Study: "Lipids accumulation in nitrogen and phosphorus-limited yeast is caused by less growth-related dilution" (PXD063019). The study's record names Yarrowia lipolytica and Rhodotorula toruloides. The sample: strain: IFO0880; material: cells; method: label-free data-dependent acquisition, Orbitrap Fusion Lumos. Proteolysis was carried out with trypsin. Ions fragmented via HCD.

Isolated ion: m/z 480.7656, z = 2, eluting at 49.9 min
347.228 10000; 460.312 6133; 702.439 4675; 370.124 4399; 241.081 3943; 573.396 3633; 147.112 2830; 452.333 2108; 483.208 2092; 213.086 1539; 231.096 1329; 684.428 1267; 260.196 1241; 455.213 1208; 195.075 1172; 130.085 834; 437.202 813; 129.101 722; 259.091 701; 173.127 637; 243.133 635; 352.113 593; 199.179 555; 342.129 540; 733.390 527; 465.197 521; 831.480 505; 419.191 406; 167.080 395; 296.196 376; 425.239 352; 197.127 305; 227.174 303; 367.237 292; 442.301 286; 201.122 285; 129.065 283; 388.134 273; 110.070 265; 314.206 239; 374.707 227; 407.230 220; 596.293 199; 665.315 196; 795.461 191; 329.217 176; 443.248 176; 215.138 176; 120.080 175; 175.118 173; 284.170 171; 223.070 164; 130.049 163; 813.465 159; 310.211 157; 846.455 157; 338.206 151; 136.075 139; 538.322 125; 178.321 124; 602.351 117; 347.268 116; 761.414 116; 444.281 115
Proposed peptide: EEELISIK (0.99)
Calculated mass: 959.5175 Da; Mass error: -0.9 ppm; Explained intensity: 77%; Bonds covered: 7 of 7; Observed mass: 959.517 Da
Fragment ions: 347.228 y3+, 460.312 y4+, 702.439 y6+, 370.124 b3-H2O+, 241.081 b2-H2O+, 573.396 y5+, 147.112 y1+, 483.208 b4-H2O+, 231.096 a2+, 684.428 y6-H2O+, 260.196 y2+, 130.085 y1-NH3+, 129.101 y1-H2O+, 259.091 b2+, 173.127 int IS-CO, 243.133 int EL, 199.179 int LI-CO, 831.480 y7+, 296.196 int LIS-H2O, 227.174 int LI, 442.301 y4-H2O+, 201.122 int IS, 388.134 b3+, 314.206 int LIS, 596.293 b5-H2O+, 329.217 y3-H2O+, 443.248 int ELIS, 215.138 int EL-CO, 813.465 y7-H2O+